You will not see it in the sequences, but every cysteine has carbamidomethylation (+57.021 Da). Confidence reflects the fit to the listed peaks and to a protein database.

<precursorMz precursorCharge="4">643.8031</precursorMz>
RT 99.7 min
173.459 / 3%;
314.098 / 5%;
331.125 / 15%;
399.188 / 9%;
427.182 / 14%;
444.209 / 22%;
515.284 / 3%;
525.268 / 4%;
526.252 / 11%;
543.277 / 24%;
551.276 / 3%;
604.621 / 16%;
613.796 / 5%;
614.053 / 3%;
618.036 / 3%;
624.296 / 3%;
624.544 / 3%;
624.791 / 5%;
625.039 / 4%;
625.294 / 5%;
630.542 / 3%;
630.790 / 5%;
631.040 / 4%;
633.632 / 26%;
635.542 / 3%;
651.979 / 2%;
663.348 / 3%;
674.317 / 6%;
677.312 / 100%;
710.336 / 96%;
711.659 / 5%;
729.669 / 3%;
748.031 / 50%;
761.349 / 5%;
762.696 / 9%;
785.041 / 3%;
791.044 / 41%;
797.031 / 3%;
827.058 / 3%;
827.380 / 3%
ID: SNELVMSCPYFRNEIGGEGERK [0.90]
Elemental formula: C108H170N32O37S2
Calculated mass: 2571.1846 Da
Bonds covered: 7 of 21
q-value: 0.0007
From protein: Signal-induced proliferation-associated 1-like protein 1 (Sipa1l1, Q8C0T5)
Measured neutral mass: 2571.183 Da
Stretches of unproven order: S1-N2, P9-K22
Labelled peaks: b3-NH3+ at 314.10; b3+ at 331.13; b4-NH3+ at 427.18; b4+ at 444.21; a5+ at 515.28; b5-H2O+ at 525.27; b5-NH3+ at 526.25; b5+ at 543.28; y14+++ at 551.28; y15+++ at 604.62; y16+++ at 633.63; b6+ at 674.32; y17+++ at 677.31; y18+++ at 710.34; y19+++ at 748.03; b7+ at 761.35; y20+++ at 791.04

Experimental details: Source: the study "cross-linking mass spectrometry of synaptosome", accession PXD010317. The sample was prepared from Mus musculus. Sample conditions: run type: fraction series; strain: C57BL/6; material: hippocampus; extract: synaptosome fraction; treatment: DSSO cross-linking; fraction: SCX fraction 18. Enzyme: trypsin. MS instrument: LTQ Orbitrap Elite | fragmentation: CID.